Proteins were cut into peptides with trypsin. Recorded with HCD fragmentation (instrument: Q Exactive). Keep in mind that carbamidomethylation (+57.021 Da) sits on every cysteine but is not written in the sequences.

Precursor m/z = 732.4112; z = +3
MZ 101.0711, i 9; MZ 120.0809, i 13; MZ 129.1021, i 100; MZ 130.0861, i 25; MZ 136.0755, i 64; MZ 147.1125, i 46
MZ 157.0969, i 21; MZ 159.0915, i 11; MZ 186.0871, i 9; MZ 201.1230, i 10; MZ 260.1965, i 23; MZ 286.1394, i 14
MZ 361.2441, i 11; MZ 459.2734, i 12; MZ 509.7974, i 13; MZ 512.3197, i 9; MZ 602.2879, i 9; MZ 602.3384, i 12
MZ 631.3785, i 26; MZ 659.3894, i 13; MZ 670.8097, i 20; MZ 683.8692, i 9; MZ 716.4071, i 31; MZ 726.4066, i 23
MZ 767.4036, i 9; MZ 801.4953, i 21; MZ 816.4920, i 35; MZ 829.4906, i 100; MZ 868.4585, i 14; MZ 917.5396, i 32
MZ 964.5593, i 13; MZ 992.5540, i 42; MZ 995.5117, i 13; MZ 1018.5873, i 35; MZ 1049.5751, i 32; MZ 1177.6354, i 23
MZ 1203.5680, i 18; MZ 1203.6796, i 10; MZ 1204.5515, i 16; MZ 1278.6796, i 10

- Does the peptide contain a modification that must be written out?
  No, none to report.

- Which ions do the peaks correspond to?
  129.10 -> y1-H2O, 829.49 -> b7, 136.08 -> immonium Y, 147.11 -> y1, 992.55 -> b8, 1018.59 -> y10, 816.49 -> y8, 917.54 -> y9, 1049.58 -> b9, 716.41 -> b6, 631.38 -> y6, 130.09 -> y1-NH3, 260.20 -> y2, 1177.64 -> b10, 726.41 -> precursor-H2O^3+, 801.50 -> a7, 868.46 -> b16^2+, 659.39 -> b5, 120.08 -> immonium F, 509.80 -> y10^2+, 964.56 -> a8, 602.34 -> y12^2+, 459.27 -> y9^2+, 361.24 -> y3, 201.12 -> int. VT, 1278.68 -> b11, 101.07 -> immonium Q, 683.87 -> y13^2+, 512.32 -> b4, 186.09 -> int. GQ

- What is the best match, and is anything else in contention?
  LREIFGLYGQTTGKGNVTLK
Certainty: almost certain, 99%

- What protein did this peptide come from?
  Small COPII coat GTPase SAR1A (SAR1A, Q9NR31), residues 147 to 166.